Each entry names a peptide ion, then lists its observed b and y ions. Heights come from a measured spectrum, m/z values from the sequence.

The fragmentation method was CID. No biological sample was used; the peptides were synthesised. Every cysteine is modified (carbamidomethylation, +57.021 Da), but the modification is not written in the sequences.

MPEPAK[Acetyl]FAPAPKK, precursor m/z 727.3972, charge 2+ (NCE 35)
229.101   3 "b2"
358.143   31 "b3"
372.261   20 "y3"
422.207   2 "b7²⁺"
443.298   2 "y4"
455.196   2 "b4"
457.726   3 "b8²⁺"
464.784   5 "y8²⁺"
500.303   2 "y9²⁺"
526.233   5 "b5"
540.350   26 "y5"
541.771   13 "b10²⁺"
548.829   33 "y10²⁺"
590.297   2 "b11²⁺"
611.388   100 "y6"
613.351   19 "y11²⁺"
654.344   13 "b12²⁺"
661.877   34 "y12²⁺"
696.339   19 "b6"
758.456   21 "y7"
843.407   11 "b7"
914.444   26 "b8"
928.561   10 "y8"
999.599   4 "y9"
1011.497   1 "b9"
1082.534   39 "b10"
1096.651   74 "y10"
1179.587   3 "b11"
1225.694   15 "y11"
1307.682   14 "b12"
1322.747   6 "y12"

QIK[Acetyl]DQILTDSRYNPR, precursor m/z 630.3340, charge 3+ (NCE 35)
242.150   2 "b2"
272.172   1 "y2"
353.193   1 "y5²⁺"
396.709   31 "y6²⁺"
412.255   2 "b3"
454.223   9 "y7²⁺"
504.746   26 "y8²⁺"
527.282   9 "b4"
549.278   2 "y4"
561.289   27 "y9²⁺"
592.812   2 "b10²⁺"
617.831   26 "y10²⁺"
681.860   22 "y11²⁺"
739.373   100 "y12²⁺"
752.394   6 "b12²⁺"
792.411   1 "y6"
809.415   2 "b13²⁺"
824.426   38 "y13²⁺"
880.968   1 "y14²⁺"
881.509   2 "b7"
907.438   3 "y7"

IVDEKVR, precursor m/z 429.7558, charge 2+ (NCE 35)
175.119   3 "y1"
213.160   19 "b2"
266.166   4 "y4²⁺"
274.187   6 "y2"
323.680   30 "y5²⁺"
328.187   8 "b3"
373.214   34 "y6²⁺"
402.282   12 "y3"
457.229   3 "b4"
531.325   15 "y4"
585.324   2 "b5"
646.352   100 "y5"
684.393   3 "b6"
745.420   8 "y6"

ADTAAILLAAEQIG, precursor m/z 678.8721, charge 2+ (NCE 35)
317.182   3 "y3"
430.193   6 "b5"
446.225   4 "y4"
517.262   17 "y5"
543.277   33 "b6"
588.299   38 "y6"
656.361   100 "b7"
701.383   17 "y7"
769.445   46 "b8"
814.467   40 "y8"
840.483   26 "b9"
911.520   10 "b10"
927.551   4 "y9"
998.588   3 "y10"
1040.562   4 "b11"
1069.625   1 "y11"
1168.621   14 "b12"
1170.673   4 "y12"